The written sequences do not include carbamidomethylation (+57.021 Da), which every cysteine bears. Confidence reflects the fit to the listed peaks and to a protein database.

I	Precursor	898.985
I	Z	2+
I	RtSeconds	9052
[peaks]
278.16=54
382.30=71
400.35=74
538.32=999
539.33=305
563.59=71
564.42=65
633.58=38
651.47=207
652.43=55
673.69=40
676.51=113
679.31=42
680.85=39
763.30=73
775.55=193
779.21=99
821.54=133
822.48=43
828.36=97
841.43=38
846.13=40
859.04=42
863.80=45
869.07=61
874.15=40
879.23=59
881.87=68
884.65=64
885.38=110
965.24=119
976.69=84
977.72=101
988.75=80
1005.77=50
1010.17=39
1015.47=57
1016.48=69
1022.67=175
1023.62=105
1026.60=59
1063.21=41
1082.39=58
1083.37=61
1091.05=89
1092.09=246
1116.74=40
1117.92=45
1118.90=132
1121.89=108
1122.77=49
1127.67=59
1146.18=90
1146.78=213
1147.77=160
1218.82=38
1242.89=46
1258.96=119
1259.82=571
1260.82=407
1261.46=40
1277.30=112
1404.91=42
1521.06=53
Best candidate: (carb)-VVTGYLVNSGLLPYMK [90%]
Intensity explained: 60%
Bond coverage: 8 of 15
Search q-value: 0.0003
Neutral mass: 1795.955 Da
Peak assignments:
- 278.16: y2
- 538.32: y4
- 651.47: y5
- 821.54: y7
- 1022.67: y9
- 1121.89: y10
- 828.36: y15++
- 400.35: b4
- 676.51: b6
- 775.55: b7
- 976.69: b9
- 1146.78: b11
- 1259.82: b12
- 382.30: b4-H2O
- 1242.89: b12-NH3
- 539.33: y4 isotope
- 652.43: y5 isotope
- 822.48: y7 isotope
- 1023.62: y9 isotope
- 1122.77: y10 isotope
- 1147.77: b11 isotope
- 1260.82: b12 isotope

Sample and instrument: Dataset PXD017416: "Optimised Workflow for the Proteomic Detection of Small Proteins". Sample: Bacillus subtilis subsp. subtilis str. 168. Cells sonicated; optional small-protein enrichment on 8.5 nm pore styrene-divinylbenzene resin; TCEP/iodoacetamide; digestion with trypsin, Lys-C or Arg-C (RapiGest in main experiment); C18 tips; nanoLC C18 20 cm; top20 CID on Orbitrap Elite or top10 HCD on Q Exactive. The sample: strain: 168 trp+; material: cells; extract: Lys-C digest; method: LTQ Orbitrap Elite, CID. Proteins were digested with trypsin. Fragmentation was done with CID. MS2 resolution: low (0.5 m/z tolerance).